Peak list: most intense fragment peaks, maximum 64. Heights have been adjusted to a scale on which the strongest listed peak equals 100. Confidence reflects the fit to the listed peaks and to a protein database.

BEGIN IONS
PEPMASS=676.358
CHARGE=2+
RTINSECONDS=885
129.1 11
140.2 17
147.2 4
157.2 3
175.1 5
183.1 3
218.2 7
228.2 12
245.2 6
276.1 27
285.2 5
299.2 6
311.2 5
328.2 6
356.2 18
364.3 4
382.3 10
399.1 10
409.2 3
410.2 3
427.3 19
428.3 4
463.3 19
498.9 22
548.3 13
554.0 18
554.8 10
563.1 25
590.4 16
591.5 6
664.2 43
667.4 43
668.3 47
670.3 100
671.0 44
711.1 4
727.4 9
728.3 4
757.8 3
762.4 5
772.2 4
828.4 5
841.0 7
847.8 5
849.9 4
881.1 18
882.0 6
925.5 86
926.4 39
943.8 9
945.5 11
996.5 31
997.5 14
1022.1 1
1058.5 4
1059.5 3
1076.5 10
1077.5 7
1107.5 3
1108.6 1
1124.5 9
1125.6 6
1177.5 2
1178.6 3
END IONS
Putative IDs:
1. AGVQAPTHGKETR (confidence 99%)
Molecular formula: C56H94N20O19 | Backbone bonds with an ion: 9 of 12 | Source protein: Uncharacterized protein C11orf87 homolog (Q32M26) | Observed mass: 1350.701 Da
Fragment ions: 925.5 y8, 668.3 prec-NH3++, 667.4 prec-H2O++, 926.4 y8 isotope, 996.5 y9, 276.1 y2, 563.1 y10++, 498.9 y9++, 427.3 b5, 463.3 y8++, 356.2 b4, 590.4 y5, 997.5 y9 isotope, 228.2 b3, 129.1 b2, 1076.5 b11, 1124.5 y10, 727.4 y6, 1077.5 b11 isotope, 328.2 a4, 1125.6 y10 isotope, 591.5 y5 isotope, 175.1 y1, 828.4 y7, 762.4 b8, 728.3 y6 isotope, 1058.5 b11-H2O, 428.3 b5 isotope, 364.3 y6++, 157.2 y1-H2O, 410.2 b5-NH3, 409.2 b5-H2O, 1177.5 b12

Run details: Sample: Mus musculus. Sample conditions: strain: Swiss; material: brain synaptic membrane fraction; time: postnatal day 15. The proteins had been digested by trypsin. The instrument in this experiment was Orbitrap Fusion; ions were fragmented by HCD. Fragment tolerance: 0.5 m/z.